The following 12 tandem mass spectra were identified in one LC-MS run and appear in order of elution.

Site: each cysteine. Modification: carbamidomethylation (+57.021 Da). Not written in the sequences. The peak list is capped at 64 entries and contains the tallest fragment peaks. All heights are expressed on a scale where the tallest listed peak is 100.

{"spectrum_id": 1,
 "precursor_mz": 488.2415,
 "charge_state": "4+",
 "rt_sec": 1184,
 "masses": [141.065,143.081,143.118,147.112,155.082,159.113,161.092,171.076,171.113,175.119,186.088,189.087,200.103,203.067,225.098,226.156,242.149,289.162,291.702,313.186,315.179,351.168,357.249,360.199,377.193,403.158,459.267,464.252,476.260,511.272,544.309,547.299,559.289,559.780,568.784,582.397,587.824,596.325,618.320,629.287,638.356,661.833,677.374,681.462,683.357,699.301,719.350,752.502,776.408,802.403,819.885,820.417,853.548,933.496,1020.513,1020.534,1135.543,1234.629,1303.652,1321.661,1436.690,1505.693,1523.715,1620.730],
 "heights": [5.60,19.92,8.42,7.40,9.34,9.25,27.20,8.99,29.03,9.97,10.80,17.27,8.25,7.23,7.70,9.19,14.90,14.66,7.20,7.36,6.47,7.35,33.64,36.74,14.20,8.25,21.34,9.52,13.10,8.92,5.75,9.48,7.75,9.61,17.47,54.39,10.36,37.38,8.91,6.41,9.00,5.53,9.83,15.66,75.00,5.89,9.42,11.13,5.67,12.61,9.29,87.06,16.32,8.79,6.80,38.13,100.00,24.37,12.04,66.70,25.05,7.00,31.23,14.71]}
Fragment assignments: y1 at 175.119 | y3 at 289.162 | y4 at 360.199 | y5 at 459.267 | y6 at 596.325 | y7 at 683.357 | y8 at 820.417 | y9 at 933.496 | y10 at 1020.534 | y12 at 1234.629 | y13 at 1321.661 | y14 at 1436.690 | y15 at 1523.715 | b2 at 171.113 | b3 at 242.149 | b4 at 313.186 | b7 at 629.287 | y8-H2O at 802.403 | y13-H2O at 1303.652 | y15-H2O at 1505.693 | y16-NH3 at 1620.730 | a2 at 143.118 | AA internal at 143.081 | AN internal at 186.088 | GAA internal at 200.103 | SD internal at 203.067 | HS internal at 225.098
What it could be:
1. IGAANSDSVDSLHSHVAGGR | firm, 99%
Probable co-eluting peptide: TSTSSM(+15.99)TAVPKPLK, charge 3, m/z 488.60; its peaks: y1 at 147.112 | b2 at 189.087 | y3 at 357.249 | y5 at 582.397 | y6 at 681.462 | y7 at 752.502 | y8 at 853.548

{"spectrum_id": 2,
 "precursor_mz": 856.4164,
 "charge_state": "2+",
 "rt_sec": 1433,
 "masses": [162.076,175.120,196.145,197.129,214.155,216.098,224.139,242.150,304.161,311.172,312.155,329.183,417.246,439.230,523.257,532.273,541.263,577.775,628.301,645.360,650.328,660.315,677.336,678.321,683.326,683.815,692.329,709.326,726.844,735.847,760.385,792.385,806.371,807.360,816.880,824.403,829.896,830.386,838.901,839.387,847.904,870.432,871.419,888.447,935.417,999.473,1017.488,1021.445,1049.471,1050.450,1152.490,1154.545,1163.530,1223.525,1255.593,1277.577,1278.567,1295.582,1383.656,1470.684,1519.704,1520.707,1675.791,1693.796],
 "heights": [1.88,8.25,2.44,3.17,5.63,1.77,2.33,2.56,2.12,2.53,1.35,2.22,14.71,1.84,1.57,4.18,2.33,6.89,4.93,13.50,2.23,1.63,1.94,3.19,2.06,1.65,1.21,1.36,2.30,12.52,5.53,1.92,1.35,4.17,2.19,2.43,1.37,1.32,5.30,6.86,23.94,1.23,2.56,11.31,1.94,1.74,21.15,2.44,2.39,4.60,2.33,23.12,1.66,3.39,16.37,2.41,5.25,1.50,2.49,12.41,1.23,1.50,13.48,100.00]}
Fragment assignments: y1 at 175.120 | y2 at 304.161 | y3 at 417.246 | y4 at 532.273 | y5 at 645.360 | y6 at 760.385 | y7 at 888.447 | y8 at 1017.488 | y9 at 1154.545 | y9++ at 577.775 | y10 at 1255.593 | y10++ at 628.301 | y11 at 1383.656 | y11++ at 692.329 | y12 at 1470.684 | y12++ at 735.847 | y13++ at 792.385 | b2 at 242.150 | b3 at 329.183 | b11 at 1295.582 | y7-H2O at 870.432 | y7-NH3 at 871.419 | y8-H2O at 999.473 | y11-H2O++ at 683.326 | y11-NH3++ at 683.815 | y12-H2O++ at 726.844 | b2-H2O at 224.139 | b3-H2O at 311.172 | b3-NH3 at 312.155 | b4-H2O at 439.230 | b5-NH3 at 541.263 | b6-H2O at 677.336 | b6-NH3 at 678.321 | b7-H2O at 806.371 | b7-NH3 at 807.360 | b8-NH3 at 935.417 | b9-H2O at 1049.471 | b9-NH3 at 1050.450 | b10-NH3 at 1163.530 | b11-H2O at 1277.577 | b11-NH3 at 1278.567 | b13-H2O at 1519.704 | a2 at 214.155 | precursor-NH3++ at 847.904 | SQ internal at 216.098 | b13-H2O M+1 at 1520.707
What it could be:
1. QLSQTHEQDLDLER | firm, 99%

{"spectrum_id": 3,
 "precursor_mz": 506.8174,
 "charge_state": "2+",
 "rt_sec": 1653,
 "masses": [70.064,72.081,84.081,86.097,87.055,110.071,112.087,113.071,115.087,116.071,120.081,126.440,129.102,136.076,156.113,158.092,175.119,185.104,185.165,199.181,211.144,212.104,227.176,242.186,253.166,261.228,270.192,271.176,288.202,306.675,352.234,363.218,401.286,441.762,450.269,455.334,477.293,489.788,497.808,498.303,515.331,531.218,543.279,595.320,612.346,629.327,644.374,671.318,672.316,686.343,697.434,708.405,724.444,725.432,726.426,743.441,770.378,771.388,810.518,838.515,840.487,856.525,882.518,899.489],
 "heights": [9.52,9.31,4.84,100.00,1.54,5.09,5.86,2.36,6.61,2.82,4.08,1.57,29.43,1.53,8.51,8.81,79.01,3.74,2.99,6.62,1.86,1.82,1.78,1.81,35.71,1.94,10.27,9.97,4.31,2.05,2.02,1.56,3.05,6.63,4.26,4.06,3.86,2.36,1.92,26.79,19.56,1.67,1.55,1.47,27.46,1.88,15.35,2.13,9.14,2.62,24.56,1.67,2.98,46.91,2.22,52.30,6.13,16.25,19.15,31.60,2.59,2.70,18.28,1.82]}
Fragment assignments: y1 at 175.119 | y2 at 288.202 | y3 at 401.286 | y4 at 515.331 | y5 at 644.374 | y6 at 743.441 | y7++ at 450.269 | b2 at 270.192 | b4 at 498.303 | b5 at 612.346 | b5++ at 306.675 | b6 at 725.432 | b6++ at 363.218 | b7 at 838.515 | y1-NH3 at 158.092 | y2-NH3 at 271.176 | y7-NH3 at 882.518 | y7-NH3++ at 441.762 | b2-NH3 at 253.166 | b3-NH3 at 352.234 | b5-NH3 at 595.320 | b6-NH3 at 708.405 | a6 at 697.434 | a7 at 810.518 | precursor-H2O++ at 497.808 | II-CO internal at 199.181 | II internal at 227.176 | Imm-V at 72.081 | Imm-L/I at 86.097 | Imm-N at 87.055 | Imm-R-NH3 at 112.087
What it could be:
1. IRVENIIR | firm, 99%

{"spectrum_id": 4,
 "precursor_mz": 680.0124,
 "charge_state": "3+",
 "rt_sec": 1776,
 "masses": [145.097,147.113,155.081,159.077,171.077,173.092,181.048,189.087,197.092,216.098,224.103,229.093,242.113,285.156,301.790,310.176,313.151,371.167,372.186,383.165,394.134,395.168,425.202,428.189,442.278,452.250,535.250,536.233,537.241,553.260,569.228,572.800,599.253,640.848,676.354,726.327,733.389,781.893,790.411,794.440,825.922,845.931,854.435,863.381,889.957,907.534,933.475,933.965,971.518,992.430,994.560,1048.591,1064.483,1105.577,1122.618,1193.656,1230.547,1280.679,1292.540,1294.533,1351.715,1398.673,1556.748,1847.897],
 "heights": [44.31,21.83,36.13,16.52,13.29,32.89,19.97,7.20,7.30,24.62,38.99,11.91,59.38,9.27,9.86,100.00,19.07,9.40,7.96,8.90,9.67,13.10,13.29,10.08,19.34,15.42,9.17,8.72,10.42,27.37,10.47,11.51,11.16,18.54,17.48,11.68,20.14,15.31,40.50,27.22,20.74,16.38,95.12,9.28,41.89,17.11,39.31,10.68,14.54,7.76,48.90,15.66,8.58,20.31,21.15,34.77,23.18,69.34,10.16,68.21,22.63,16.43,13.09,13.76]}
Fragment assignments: y1 at 147.113 | y2 at 310.176 | y3 at 425.202 | y4 at 553.260 | y6 at 794.440 | y7 at 907.534 | y8 at 994.560 | y9 at 1122.618 | y10 at 1193.656 | y11 at 1280.679 | y11++ at 640.848 | y12 at 1351.715 | y12++ at 676.354 | y13++ at 733.389 | y14++ at 790.411 | y15++ at 825.922 | y16++ at 854.435 | y17++ at 889.957 | y18++ at 933.475 | b2 at 173.092 | y4-H2O at 535.250 | y4-NH3 at 536.233 | y9-NH3 at 1105.577 | y14-NH3++ at 781.893 | y16-NH3++ at 845.931 | y18-H2O at 1847.897 | b2-H2O at 155.081 | b3-H2O at 242.113 | b4-H2O at 313.151 | a2 at 145.097 | SA internal at 159.077 | TS-H2O internal at 171.077 | TS internal at 189.087 | QS internal at 216.098 | NN internal at 229.093 | ANNA internal at 371.167 | KQD internal at 372.186
What it could be:
1. ATSAGANNASAQSLLKQDYK | firm, 99%

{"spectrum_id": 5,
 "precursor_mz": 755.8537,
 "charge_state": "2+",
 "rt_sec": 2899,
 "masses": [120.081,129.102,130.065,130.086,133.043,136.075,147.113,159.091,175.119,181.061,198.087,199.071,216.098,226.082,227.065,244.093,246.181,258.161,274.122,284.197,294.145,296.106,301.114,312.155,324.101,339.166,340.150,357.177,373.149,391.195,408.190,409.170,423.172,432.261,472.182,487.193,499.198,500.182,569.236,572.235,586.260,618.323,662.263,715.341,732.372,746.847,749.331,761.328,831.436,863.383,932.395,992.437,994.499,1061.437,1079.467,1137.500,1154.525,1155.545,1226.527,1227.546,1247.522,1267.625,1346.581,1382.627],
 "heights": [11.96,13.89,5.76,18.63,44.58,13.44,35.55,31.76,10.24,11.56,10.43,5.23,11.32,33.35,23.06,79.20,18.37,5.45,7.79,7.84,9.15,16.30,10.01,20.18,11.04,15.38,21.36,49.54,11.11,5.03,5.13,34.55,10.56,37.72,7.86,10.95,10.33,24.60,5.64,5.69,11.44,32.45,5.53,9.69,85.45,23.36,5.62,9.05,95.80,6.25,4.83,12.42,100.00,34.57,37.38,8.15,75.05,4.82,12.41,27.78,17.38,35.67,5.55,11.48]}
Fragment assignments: y1 at 147.113 | y2 at 246.181 | y3 at 432.261 | y5 at 618.323 | y6 at 732.372 | y7 at 831.436 | y8 at 994.499 | y9 at 1154.525 | y10 at 1267.625 | y11 at 1382.627 | b2 at 244.093 | b3 at 357.177 | y1-H2O at 129.102 | y1-NH3 at 130.086 | y6-NH3 at 715.341 | y9-NH3 at 1137.500 | b2-H2O at 226.082 | b2-NH3 at 227.065 | b3-H2O at 339.166 | b3-NH3 at 340.150 | b4-H2O at 499.198 | b4-NH3 at 500.182 | b5-H2O at 662.263 | b6-H2O at 761.328 | b8-H2O at 932.395 | b9-H2O at 1061.437 | b10-H2O at 1247.522 | b11-H2O at 1346.581 | a2 at 216.098 | precursor-H2O++ at 746.847 | IC internal at 274.122 | CY-CO internal at 296.106 | NGE internal at 301.114 | CY internal at 324.101 | GEW internal at 373.149 | CYV internal at 423.172 | NGEW internal at 487.193 | Imm-C(cam) at 133.043 | Imm-Y at 136.075 | Imm-W at 159.091
What it could be:
1. QDICYVNGEWVK | firm, 99%

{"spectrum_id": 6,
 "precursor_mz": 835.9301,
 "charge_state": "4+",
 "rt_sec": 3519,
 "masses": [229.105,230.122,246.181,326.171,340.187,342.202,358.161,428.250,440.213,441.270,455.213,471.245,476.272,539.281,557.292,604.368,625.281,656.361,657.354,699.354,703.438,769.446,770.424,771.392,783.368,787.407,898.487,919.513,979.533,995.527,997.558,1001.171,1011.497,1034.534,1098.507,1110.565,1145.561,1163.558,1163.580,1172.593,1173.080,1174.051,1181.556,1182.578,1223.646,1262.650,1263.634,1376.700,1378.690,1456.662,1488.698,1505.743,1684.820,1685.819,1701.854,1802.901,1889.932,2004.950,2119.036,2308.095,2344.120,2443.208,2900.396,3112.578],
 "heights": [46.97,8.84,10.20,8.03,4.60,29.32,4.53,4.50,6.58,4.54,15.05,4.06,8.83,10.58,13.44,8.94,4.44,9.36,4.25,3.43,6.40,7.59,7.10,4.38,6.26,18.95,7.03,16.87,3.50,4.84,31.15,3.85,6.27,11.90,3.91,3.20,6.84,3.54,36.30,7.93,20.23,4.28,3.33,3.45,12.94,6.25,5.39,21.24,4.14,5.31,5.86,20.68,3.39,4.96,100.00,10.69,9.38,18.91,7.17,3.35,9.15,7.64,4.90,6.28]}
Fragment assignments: y2 at 246.181 | y4 at 476.272 | y5 at 604.368 | y6 at 703.438 | y8 at 919.513 | y9 at 1034.534 | y10 at 1163.580 | y11 at 1262.650 | y12 at 1376.700 | y13 at 1505.743 | y15 at 1701.854 | y16 at 1802.901 | y17 at 1889.932 | y18 at 2004.950 | y21 at 2344.120 | y22 at 2443.208 | y26 at 2900.396 | y28 at 3112.578 | b3 at 342.202 | b4 at 441.270 | b6 at 699.354 | b8 at 898.487 | b9 at 997.558 | b11 at 1223.646 | y4-NH3++ at 230.122 | y10-H2O at 1145.561 | y13-NH3 at 1488.698 | y15-NH3 at 1684.820 | y21-H2O++ at 1163.558 | b9-H2O at 979.533 | VPE internal at 326.171 | PEI internal at 340.187 | VEE internal at 358.161 | EAKV internal at 428.250 | PVEN internal at 440.213 | PEID internal at 455.213 | EIVE internal at 471.245 | PVENV internal at 539.281 | y15-NH3 M+1 at 1685.819
What it could be:
1. VEIVEEAKVPEIDSTPVENVEDSEVKTEVK | firm, 99%

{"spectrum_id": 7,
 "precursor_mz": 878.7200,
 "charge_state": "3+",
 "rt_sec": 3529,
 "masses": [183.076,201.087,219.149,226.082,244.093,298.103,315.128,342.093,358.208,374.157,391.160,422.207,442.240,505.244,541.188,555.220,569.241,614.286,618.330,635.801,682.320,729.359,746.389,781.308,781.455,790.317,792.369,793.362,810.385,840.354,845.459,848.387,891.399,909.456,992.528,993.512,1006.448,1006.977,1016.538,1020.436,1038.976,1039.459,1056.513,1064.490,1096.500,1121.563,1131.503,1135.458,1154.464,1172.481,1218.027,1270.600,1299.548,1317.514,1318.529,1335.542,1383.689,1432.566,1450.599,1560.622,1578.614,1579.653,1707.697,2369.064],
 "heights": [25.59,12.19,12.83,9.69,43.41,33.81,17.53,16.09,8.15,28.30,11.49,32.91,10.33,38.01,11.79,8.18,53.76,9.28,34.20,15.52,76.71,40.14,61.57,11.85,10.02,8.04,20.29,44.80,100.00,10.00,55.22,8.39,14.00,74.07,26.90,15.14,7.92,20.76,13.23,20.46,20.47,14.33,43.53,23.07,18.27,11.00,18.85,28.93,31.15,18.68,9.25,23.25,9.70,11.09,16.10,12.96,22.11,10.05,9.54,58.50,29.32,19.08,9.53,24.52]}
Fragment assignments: y3 at 422.207 | y4 at 569.241 | y5 at 682.320 | y6 at 810.385 | y7 at 909.456 | y8 at 1056.513 | b2 at 201.087 | b11 at 1172.481 | b12 at 1335.542 | b14 at 1578.614 | y3-CH4SO at 358.208 | y4-CH4SO at 505.244 | y5-CH4SO at 618.330 | y6-CH4SO at 746.389 | y6-NH3 at 793.362 | y7-CH4SO at 845.459 | y8-CH4SO at 992.528 | y9-CH4SO at 1121.563 | b2-H2O at 183.076 | b3-H2O at 298.103 | b5-H2O at 541.188 | b11-H2O at 1154.464 | b12-NH3 at 1318.529 | b13-NH3 at 1432.566 | b14-H2O at 1560.622 | b14-NH3++ at 781.308 | b15-H2O at 1707.697 | DQ internal at 244.093 | ADQ internal at 315.128 | NEF internal at 391.160 | DGRI internal at 442.240
What it could be:
1. EADQDGDGRIDYNEFVQLM(+15.99)M(+15.99)QK | good, 90%

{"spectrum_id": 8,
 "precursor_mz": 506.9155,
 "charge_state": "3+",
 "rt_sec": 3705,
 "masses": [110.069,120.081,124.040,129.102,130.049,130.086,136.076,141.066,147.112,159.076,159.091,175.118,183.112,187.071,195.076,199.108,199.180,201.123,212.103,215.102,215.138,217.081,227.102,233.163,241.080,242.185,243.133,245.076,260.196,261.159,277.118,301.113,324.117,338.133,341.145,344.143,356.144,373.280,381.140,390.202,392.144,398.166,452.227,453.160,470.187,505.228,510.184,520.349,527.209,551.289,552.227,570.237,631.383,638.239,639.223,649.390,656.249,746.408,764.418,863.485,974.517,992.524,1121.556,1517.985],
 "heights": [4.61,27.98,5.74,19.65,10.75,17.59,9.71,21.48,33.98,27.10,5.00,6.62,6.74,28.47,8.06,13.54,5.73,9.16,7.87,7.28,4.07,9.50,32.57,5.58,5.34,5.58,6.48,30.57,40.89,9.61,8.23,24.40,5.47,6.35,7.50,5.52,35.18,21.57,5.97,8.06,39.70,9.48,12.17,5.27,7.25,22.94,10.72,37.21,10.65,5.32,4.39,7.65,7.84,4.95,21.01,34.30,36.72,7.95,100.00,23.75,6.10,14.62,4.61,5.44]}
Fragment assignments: y1 at 147.112 | y2 at 260.196 | y3 at 373.280 | y4 at 520.349 | y5 at 649.390 | y6 at 764.418 | y7 at 863.485 | y8 at 992.524 | b2 at 187.071 | b3 at 301.113 | b4 at 398.166 | b5 at 527.209 | b6 at 656.249 | y1-H2O at 129.102 | y1-NH3 at 130.086 | y2-H2O at 242.185 | y5-H2O at 631.383 | y6-H2O at 746.408 | y8-H2O at 974.517 | b4-NH3 at 381.140 | b5-NH3 at 510.184 | b6-H2O at 638.239 | b6-NH3 at 639.223 | a2 at 159.076 | PE-CO internal at 199.108 | NP internal at 212.103 | VD internal at 215.102 | DE-CO internal at 217.081 | PE internal at 227.102 | FL-CO internal at 233.163 | DE internal at 245.076 | FL internal at 261.159 | EF internal at 277.118 | PEE-H2O internal at 338.133 | ENP internal at 341.145 | EVD internal at 344.143 | PEE internal at 356.144 | EFL internal at 390.202 | DEF internal at 392.144 | ENPE internal at 470.187 | DEFL internal at 505.228 | PEEVD internal at 570.237 | Imm-F at 120.081
What it could be:
1. GENPEEVDEFLLK | firm, 99%

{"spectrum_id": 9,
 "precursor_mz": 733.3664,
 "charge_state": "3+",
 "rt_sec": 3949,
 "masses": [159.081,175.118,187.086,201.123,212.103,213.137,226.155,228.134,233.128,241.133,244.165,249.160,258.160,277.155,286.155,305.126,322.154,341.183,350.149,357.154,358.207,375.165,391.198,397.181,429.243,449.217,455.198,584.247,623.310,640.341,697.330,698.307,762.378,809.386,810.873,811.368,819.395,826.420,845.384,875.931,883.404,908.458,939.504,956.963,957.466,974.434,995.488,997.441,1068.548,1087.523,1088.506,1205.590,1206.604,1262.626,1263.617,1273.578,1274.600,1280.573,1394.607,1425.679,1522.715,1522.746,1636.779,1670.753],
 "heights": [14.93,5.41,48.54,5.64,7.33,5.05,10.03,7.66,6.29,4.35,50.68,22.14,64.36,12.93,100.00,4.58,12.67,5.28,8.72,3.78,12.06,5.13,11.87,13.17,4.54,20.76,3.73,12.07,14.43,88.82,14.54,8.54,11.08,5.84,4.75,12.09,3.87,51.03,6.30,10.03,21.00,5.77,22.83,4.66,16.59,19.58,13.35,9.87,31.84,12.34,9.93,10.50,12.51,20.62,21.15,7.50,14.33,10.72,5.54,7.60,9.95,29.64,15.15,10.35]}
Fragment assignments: y2 at 244.165 | y3 at 358.207 | y4 at 429.243 | y6 at 640.341 | y7 at 826.420 | y8 at 939.504 | y9 at 1068.548 | y10 at 1205.590 | y11 at 1262.626 | y12 at 1425.679 | y13 at 1522.746 | y14 at 1636.779 | y16++ at 956.963 | b2 at 286.155 | b3 at 449.217 | y2-H2O at 226.155 | y3-NH3 at 341.183 | y6-NH3 at 623.310 | y7-NH3 at 809.386 | b13-H2O++ at 819.395 | a2 at 258.160 | NP internal at 212.103 | IN internal at 228.134 | YI-CO internal at 249.160 | YI internal at 277.155 | WY-CO internal at 322.154 | WY internal at 350.149 | NPY internal at 375.165 | YIN internal at 391.198 | PNAN internal at 397.181 | PYGHE internal at 584.247 | PYGHEI internal at 697.330 | y10 M+1 at 1206.604
What it could be:
1. VWYINPYGHEIWPNANPK | firm, 99%

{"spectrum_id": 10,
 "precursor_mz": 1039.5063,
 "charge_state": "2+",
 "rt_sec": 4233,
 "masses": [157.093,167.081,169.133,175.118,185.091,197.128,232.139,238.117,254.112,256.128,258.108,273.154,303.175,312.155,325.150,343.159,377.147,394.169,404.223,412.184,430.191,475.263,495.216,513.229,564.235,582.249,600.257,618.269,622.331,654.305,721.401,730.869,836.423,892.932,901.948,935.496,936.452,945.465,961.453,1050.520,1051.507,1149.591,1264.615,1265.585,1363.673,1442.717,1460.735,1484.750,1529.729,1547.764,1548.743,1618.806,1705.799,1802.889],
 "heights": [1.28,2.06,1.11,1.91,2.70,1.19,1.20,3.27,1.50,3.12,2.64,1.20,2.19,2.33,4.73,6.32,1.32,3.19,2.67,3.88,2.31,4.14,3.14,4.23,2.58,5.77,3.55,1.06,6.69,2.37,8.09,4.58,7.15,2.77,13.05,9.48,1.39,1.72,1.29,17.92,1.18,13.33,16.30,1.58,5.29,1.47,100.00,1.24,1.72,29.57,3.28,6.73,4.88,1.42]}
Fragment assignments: y1 at 175.118 | y2 at 232.139 | y3 at 303.175 | y4 at 404.223 | y5 at 475.263 | y6 at 622.331 | y7 at 721.401 | y8 at 836.423 | y9 at 935.496 | y10 at 1050.520 | y11 at 1149.591 | y12 at 1264.615 | y13 at 1363.673 | y14 at 1460.735 | y14++ at 730.869 | y15 at 1547.764 | y16 at 1618.806 | y18 at 1802.889 | y18++ at 901.948 | y19++ at 945.465 | b7 at 618.269 | y14-H2O at 1442.717 | y18-H2O++ at 892.932 | y19-H2O++ at 936.452 | b3-H2O at 258.108 | b6-H2O at 513.229 | b7-H2O at 600.257 | SP-H2O internal at 167.081 | PV-CO internal at 169.133 | SP internal at 185.091 | PV internal at 197.128 | PSA-H2O internal at 238.117 | PSA internal at 256.128 | PVD internal at 312.155 | SPSA internal at 343.159
What it could be:
1. TSSPSASPVDVDVDVFATAGR | firm, 99%

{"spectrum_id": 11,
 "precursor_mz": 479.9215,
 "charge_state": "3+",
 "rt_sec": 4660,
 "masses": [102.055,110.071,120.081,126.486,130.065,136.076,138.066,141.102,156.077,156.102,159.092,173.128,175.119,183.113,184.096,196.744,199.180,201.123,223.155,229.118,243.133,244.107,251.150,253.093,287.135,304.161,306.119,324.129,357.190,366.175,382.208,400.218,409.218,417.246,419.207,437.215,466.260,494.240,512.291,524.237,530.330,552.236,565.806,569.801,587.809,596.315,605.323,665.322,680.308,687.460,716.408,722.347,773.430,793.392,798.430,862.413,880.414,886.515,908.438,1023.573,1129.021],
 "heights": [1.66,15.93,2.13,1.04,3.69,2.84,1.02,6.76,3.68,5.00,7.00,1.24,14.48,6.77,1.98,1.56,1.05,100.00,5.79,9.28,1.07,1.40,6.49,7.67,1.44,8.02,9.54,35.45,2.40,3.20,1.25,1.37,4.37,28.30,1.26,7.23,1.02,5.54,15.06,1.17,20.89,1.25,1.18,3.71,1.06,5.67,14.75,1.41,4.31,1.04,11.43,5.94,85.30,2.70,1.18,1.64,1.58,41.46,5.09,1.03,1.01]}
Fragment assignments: y1 at 175.119 | y2 at 304.161 | y3 at 417.246 | y4 at 530.330 | y5 at 716.408 | y6 at 773.430 | y7 at 886.515 | y8 at 1023.573 | y8++ at 512.291 | y9++ at 569.801 | y10++ at 605.323 | b2 at 229.118 | b5 at 552.236 | b6 at 665.322 | b7 at 722.347 | y2-NH3 at 287.135 | y3-NH3 at 400.218 | y10-H2O++ at 596.315 | a2 at 201.123 | HL-CO internal at 223.155 | LE internal at 243.133 | GW internal at 244.107 | HL internal at 251.150 | DH internal at 253.093 | ADH internal at 324.129 | LGW internal at 357.190 | DHL internal at 366.175 | LADH internal at 437.215 | Imm-E at 102.055 | Imm-H at 110.071 | Imm-W at 159.092
What it could be:
1. DLADHLGWLLER | firm, 99%

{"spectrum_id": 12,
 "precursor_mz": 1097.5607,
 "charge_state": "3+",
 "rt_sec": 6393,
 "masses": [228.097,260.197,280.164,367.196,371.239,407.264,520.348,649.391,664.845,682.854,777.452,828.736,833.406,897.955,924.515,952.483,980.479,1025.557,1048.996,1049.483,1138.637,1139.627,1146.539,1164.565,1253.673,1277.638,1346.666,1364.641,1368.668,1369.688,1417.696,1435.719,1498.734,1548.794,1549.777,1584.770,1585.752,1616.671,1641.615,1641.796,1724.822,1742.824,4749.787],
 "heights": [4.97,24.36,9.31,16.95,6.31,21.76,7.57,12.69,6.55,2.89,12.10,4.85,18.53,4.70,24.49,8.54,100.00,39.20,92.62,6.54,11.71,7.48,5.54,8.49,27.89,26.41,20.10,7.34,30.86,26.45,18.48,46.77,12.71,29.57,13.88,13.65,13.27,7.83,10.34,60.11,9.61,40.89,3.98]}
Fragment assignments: y2 at 260.197 | y3 at 407.264 | y4 at 520.348 | y5 at 649.391 | y6 at 777.452 | y7 at 924.515 | y8 at 1025.557 | y9 at 1138.637 | y10 at 1253.673 | y13 at 1584.770 | y14 at 1641.796 | y15 at 1742.824 | b3 at 371.239 | b7 at 833.406 | b8 at 980.479 | b10 at 1164.565 | b11 at 1277.638 | b13 at 1435.719 | b14 at 1548.794 | y15-H2O at 1724.822 | b10-H2O at 1146.539 | b12-H2O at 1346.666 | b13-H2O at 1417.696 | a8 at 952.483
What it could be:
1. TIRPDSYFPSLSAITGSEDDLTFQELFLK | good, 90%

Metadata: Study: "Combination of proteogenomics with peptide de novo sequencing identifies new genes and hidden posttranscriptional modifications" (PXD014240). Organism: Sordaria macrospora. Sample details: strain: R19027 (wild type); genotype: wild type; genome: PRJNA391581; material: mycelium; time: 7 days; medium: BMM liquid medium; method: trypsin digestion, pH 8. The peptides come from proteins digested with trypsin.